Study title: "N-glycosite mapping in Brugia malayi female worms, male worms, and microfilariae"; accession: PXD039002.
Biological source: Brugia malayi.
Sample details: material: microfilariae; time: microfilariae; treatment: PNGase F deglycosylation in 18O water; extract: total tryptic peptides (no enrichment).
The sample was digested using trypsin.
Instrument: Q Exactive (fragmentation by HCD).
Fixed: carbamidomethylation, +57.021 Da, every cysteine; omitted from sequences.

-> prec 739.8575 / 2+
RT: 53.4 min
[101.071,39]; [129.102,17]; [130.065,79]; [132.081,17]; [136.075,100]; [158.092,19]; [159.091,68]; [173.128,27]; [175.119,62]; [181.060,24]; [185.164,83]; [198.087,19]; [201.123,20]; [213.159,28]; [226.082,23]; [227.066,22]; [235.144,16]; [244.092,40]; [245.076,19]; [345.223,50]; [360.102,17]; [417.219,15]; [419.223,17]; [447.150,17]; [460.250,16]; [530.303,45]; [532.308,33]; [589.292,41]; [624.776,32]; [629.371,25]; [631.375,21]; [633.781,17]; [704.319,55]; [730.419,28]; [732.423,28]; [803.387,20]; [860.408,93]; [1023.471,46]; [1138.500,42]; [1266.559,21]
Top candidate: LVQDYGVDEDVAR 99%
Molecular formula: C63H99N17O24; Calculated mass: 1477.7049 Da; Share of listed intensity explained: 62%; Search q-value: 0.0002; From protein: Glycerol-3-phosphate dehydrogenase (Bm6013, A0A4E9FJV0); Location: 490-502; Taxon: Brugia malayi
Identified fragments: 175.119 y1, 345.223 y3, 460.250 y4, 589.292 y5, 704.319 y6, 803.387 y7, 860.408 y8, 1023.471 y9, 1138.500 y10, 1266.559 y11, 633.781 y11 2+, 213.159 b2, 158.092 y1-NH3, 624.776 y11-H2O 2+, 185.164 a2, 227.066 int. DE-H2O, 244.092 int. QD, 245.076 int. DE, 360.102 int. DED, 101.071 Q immonium, 136.075 Y immonium